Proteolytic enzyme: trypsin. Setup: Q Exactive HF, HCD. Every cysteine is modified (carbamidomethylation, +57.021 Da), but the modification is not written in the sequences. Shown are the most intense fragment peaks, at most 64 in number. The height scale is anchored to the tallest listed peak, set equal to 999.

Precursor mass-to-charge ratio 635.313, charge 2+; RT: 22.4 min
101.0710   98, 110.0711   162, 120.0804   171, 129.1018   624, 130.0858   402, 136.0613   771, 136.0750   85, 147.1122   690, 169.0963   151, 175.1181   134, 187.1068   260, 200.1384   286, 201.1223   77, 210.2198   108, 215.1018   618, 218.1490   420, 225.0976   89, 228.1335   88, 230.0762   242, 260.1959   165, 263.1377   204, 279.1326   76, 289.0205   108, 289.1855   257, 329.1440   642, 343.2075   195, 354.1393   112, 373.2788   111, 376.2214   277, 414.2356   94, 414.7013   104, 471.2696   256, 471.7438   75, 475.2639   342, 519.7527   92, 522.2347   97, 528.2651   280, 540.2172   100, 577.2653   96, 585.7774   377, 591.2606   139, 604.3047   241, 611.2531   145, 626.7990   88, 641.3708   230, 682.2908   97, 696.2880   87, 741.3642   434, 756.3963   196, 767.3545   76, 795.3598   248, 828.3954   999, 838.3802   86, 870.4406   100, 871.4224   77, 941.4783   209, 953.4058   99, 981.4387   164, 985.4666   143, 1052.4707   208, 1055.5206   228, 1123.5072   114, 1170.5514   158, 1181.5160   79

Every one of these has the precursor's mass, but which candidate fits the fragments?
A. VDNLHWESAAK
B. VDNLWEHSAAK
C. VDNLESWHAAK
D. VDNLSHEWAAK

Best fit: D
Count the b and y ions that match: 16 for A, 16 for B, 15 for C and 19 for D.

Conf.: 99%
Assigned peaks:
828.3954  y7
147.1122  y1
329.1440  b3
129.1018  y1-H2O
215.1018  b2
741.3642  y6
218.1490  y2
130.0858  y1-NH3
585.7774  y10^2+
475.2639  y4
200.1384  y2-H2O
528.2651  y9^2+
187.1068  a2
289.1855  y3
795.3598  b7
230.0762  int. DN
604.3047  y5
1055.5206  y9
941.4783  y8
1052.4707  b9
981.4387  b8
110.0711  Imm-H
1170.5514  y10
1123.5072  b10
354.1393  int. SHE
414.7013  y7^2+
540.2172  int. SHEW
577.2653  y10-NH3^2+
519.7527  y9-NH3^2+
225.0976  int. SH
626.7990  precursor-NH3^2+
228.1335  int. NL
201.1223  y2-NH3